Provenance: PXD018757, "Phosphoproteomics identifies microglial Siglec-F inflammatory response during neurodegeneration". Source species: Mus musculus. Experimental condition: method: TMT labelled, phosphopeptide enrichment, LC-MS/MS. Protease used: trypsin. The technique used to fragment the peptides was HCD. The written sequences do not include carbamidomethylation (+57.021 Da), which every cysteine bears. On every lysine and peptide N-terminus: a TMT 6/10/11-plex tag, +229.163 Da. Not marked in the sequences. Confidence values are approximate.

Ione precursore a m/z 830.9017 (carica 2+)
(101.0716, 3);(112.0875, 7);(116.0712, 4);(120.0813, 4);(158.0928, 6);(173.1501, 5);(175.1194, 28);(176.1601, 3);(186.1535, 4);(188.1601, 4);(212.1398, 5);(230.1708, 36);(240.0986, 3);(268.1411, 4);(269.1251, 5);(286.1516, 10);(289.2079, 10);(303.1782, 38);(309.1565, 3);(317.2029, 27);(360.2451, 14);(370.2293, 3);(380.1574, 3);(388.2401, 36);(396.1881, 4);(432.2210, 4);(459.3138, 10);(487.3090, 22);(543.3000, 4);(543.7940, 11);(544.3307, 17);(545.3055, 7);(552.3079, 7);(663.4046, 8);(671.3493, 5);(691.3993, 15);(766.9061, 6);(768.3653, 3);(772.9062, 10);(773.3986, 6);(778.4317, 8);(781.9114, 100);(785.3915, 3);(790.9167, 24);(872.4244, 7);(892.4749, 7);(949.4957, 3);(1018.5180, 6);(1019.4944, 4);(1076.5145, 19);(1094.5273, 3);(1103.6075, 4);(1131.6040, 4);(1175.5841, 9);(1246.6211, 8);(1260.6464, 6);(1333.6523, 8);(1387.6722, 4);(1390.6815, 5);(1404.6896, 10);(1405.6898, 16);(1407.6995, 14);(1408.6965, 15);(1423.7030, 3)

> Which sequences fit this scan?
  SAVGFSNGS[Phospho]LEQR [0.99]

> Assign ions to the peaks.
Imm-Q = 101.0716, Imm-R-NH3 = 112.0875, Imm-F = 120.0813, y1-NH3+ = 158.0928, y1+ = 175.1194, cleaved tag = 230.1708, y2-NH3+ = 286.1516, a1+ = 289.2079, y2+ = 303.1782, b1+ = 317.2029, a2+ = 360.2451, b2-H2O+ = 370.2293, b2+ = 388.2401, y3+ = 432.2210, a3+ = 459.3138, b3+ = 487.3090, b4+ = 544.3307, y4+ = 545.3055, a5+ = 663.4046, y6-H3PO4+ = 671.3493, b5+ = 691.3993, b6+ = 778.4317, parent-H3PO4++ = 781.9114, y7-H3PO4+ = 785.3915, y8-H3PO4+ = 872.4244, b7+ = 892.4749, b8+ = 949.4957, b9-H3PO4+ = 1018.5180, y9-H3PO4+ = 1019.4944, y10-H3PO4+ = 1076.5145, b10-H3PO4+ = 1131.6040, y11-H3PO4+ = 1175.5841, y12-H3PO4+ = 1246.6211, b11-H3PO4+ = 1260.6464

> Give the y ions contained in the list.
y1, y2, y3 and y4.

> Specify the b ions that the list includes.
b1, b2, b3, b4, b5, b6, b7 and b8.